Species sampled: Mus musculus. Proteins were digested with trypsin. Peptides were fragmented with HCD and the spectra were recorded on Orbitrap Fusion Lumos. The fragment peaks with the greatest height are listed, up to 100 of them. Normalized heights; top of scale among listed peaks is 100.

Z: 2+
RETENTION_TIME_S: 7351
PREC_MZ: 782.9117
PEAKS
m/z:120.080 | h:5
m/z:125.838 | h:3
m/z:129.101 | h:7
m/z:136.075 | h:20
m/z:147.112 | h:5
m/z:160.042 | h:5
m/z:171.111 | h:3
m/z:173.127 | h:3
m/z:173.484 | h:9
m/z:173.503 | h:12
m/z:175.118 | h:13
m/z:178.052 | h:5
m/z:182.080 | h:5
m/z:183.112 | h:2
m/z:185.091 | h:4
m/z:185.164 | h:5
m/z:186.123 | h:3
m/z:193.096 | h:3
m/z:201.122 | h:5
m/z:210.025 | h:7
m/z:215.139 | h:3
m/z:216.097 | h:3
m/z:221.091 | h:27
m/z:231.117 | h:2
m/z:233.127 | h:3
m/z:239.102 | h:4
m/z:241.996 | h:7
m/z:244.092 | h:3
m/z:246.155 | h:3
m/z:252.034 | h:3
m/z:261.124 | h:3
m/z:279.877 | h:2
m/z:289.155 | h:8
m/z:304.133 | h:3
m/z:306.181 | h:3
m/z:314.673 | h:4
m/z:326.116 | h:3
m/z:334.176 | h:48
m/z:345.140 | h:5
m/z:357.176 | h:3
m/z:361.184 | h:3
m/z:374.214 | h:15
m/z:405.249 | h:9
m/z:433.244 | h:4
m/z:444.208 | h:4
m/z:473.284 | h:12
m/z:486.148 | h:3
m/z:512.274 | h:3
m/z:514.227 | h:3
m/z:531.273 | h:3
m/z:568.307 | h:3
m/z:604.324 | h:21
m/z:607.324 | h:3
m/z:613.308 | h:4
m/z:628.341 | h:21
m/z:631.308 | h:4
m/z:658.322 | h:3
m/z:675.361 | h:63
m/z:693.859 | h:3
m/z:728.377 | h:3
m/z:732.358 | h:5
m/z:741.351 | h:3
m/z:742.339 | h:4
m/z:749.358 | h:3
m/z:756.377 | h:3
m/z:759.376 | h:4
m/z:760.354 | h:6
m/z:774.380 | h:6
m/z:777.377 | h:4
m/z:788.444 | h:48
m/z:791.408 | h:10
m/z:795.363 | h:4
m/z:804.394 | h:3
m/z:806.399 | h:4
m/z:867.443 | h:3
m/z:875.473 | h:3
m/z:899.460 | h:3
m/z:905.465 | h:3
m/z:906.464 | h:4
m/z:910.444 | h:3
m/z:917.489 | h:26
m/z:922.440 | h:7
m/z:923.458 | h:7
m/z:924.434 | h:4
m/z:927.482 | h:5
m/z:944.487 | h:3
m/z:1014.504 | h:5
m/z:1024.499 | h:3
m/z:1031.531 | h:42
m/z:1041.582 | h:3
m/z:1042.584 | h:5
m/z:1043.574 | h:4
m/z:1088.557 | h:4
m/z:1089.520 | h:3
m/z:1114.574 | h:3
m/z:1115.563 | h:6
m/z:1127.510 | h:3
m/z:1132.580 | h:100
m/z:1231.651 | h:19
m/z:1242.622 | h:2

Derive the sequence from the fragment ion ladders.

The precursor at m/z 782.9117 with charge 2+ has a neutral mass of 1563.809 Da.

Here is the y series, read from the C-terminus and starting from water plus a proton (19.018):
y1 175.118: +156.100 = R
y2 246.155: +71.037 = A
y3 374.214: +128.059 = Q
y4 473.284: +99.070 = V
y5 604.324: +131.040 = M
y6 675.361: +71.037 = A
y7 788.444: +113.083 = L/I
y8 917.489: +129.045 = E
y9 1031.531: +114.042 = N
y10 1132.580: +101.049 = T
y11 1231.651: +99.071 = V
Mass difference, last y ion to MH+: 333.17 = possibly F + W

Take a proton (1.007) as the start and read the b series from the N-terminus:
b2 221.091: +220.084 = possibly G + Y
b3 334.176: +113.085 = L/I
b4 433.244: +99.068 = V
b(n) 777.377: +344.133 = a gap, left open

So far the sequence reads (220.084 Da)LVTNELAMVQAR, with masses in place of the unread parts. I and L are not distinguished.

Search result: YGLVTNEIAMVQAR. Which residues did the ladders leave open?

The gap of 220.084 is YG, calculated 220.085.
Whole peptide: calculated 1563.808 Da, measured 1563.809.

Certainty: firm
Labelled peaks:
* 175.118 = y(1)
* 246.155 = y(2)
* 374.214 = y(3)
* 473.284 = y(4)
* 604.324 = y(5)
* 675.361 = y(6)
* 788.444 = y(7)
* 917.489 = y(8)
* 1031.531 = y(9)
* 1132.580 = y(10)
* 1231.651 = y(11)
* 221.091 = b(2)
* 334.176 = b(3)
* 433.244 = b(4)
* 777.377 = b(7)
* 1014.504 = y(9)-NH3
* 1114.574 = y(10)-H2O
* 1115.563 = y(10)-NH3
* 607.324 = y(11)-H2O 2+
* 631.308 = b(6)-NH3
* 759.376 = b(7)-H2O
* 760.354 = b(7)-NH3
* 193.096 = a(2)
* 306.181 = a(3)
* 405.249 = a(4)
* 171.111 = int GL
* 173.127 = int VT-CO
* 183.112 = int VT-H2O
* 201.122 = int VT
* 216.097 = int TN
* 231.117 = int MV
* 244.092 = int NE
* 345.140 = int TNE
* 357.176 = int NEI
* 444.208 = int VTNE
* 136.075 = imm. Y